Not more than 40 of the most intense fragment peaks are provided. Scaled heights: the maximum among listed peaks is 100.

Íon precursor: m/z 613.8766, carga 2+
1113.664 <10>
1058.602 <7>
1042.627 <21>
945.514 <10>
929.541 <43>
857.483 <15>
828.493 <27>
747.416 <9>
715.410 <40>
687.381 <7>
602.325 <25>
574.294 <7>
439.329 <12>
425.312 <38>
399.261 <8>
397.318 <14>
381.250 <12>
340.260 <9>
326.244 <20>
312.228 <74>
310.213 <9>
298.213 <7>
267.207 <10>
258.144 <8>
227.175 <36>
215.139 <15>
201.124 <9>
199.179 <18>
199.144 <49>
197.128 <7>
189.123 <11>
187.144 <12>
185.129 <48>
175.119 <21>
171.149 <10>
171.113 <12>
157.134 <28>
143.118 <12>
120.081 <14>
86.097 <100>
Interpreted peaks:
m/z 175.119: y1 +R
m/z 602.325: y5
m/z 715.410: y6 +L
m/z 828.493: y7 +L
m/z 929.541: y8 +T
m/z 1042.627: y9 +L
m/z 1113.664: y10 +A
m/z 185.129: b2 +IA
m/z 298.213: b3 +L
m/z 399.261: b4 +T
m/z 381.250: b4-H2O
m/z 157.134: a2
m/z 187.144: internal-LT-CO
m/z 197.128: internal-LT-H2O
m/z 199.179: internal-LL-CO
m/z 215.139: internal-LT
m/z 227.175: internal-LL
m/z 86.097: immonium L/I
Putative peptide: IALTLLNELAR
Conf.: confident, 99%
Monoisotopic mass: 1225.7394 Da | Intensity explained: 57% | From protein: Probable acetyl-CoA acetyltransferase (atoB, Q0RDD4) | Precursor neutral mass: 1225.739 Da

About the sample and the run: The sample analysed here came from Frankia alni ACN14a. Recorded for this sample: strain: ACN14a. The protease here was trypsin. Spectrometer: Q Exactive.